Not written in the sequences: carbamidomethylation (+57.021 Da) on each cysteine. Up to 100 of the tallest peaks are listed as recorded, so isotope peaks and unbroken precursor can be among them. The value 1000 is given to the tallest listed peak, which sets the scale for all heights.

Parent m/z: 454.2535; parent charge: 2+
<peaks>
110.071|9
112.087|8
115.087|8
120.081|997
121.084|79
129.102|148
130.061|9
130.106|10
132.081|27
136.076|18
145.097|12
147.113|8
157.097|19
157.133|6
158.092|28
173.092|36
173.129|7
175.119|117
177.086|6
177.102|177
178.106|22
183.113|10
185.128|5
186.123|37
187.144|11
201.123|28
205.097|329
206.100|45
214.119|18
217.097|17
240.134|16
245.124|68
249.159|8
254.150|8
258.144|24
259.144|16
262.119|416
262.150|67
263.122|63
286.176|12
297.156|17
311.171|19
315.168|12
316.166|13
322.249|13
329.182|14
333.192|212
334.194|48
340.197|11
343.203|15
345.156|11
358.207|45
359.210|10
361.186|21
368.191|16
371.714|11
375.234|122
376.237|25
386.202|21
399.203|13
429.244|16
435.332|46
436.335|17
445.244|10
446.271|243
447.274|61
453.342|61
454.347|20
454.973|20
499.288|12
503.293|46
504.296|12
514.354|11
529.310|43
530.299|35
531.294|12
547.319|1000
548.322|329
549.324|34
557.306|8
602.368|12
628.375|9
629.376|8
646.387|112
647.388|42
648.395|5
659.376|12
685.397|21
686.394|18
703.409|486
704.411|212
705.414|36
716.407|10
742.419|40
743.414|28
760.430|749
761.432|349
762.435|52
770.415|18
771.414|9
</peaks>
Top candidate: FGGVTALSR (confidence 0.99)
Mods: none; Calculated mass: 906.4923 Da; Mass error: +0.1 ppm; Share of listed intensity explained: 91%; Bonds covered: 8 of 8; Protein: Beta-1,4-galactosyltransferase 4 (B4GALT4, O60513); Protein positions: 232-240; Protein's organism: Homo sapiens
Fragment annotation: y5 at 547.319, imm(F) at 120.081, y8 at 760.430, y7 at 703.409, b3 at 262.119, y8 iso1 at 761.432, y5 iso1 at 548.322, b2 at 205.097, y4 at 446.271, a4 at 333.192, y7 iso1 at 704.411, a2 at 177.102, int GV-CO at 129.102, y3 at 375.234, y1 at 175.119, y6 at 646.387, imm(F) iso1 at 121.084, y2-NH3 at 245.124, y2 at 262.150, b3 iso1 at 263.122, y4 iso1 at 447.274, y8 iso2 at 762.435, a4 iso1 at 334.194, y3-NH3 at 358.207, b2 iso1 at 206.100, y5-H2O at 529.310, y6 iso1 at 647.388, y8-H2O at 742.419, int TA at 173.092, y7 iso2 at 705.414, y5 iso2 at 549.324, y1-NH3 at 158.092, int VT at 201.123, y3 iso1 at 376.237, int GVT at 258.144, a2 iso1 at 178.106, y7-H2O at 685.397, b4 at 361.186, int GV at 157.097, int GGV at 214.119, y4-NH3 at 429.244, int GVT-H2O at 240.134, y7-H2O++ at 343.203, int GVTA at 329.182, int GGVT at 315.168, int TA-CO at 145.097, int TAL at 286.176, y8-H2O++ at 371.714, y3-NH3 iso1 at 359.210, int GV-CO iso1 at 130.106, prec-H2O++ at 445.244, int VT-H2O at 183.113, y6-H2O at 628.375, imm(R-NH3) at 112.087, int VT-CO at 173.129, int AL-CO at 157.133, y6 iso2 at 648.395, int AL at 185.128

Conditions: The sample was sourced from Homo sapiens. These are HCD spectra.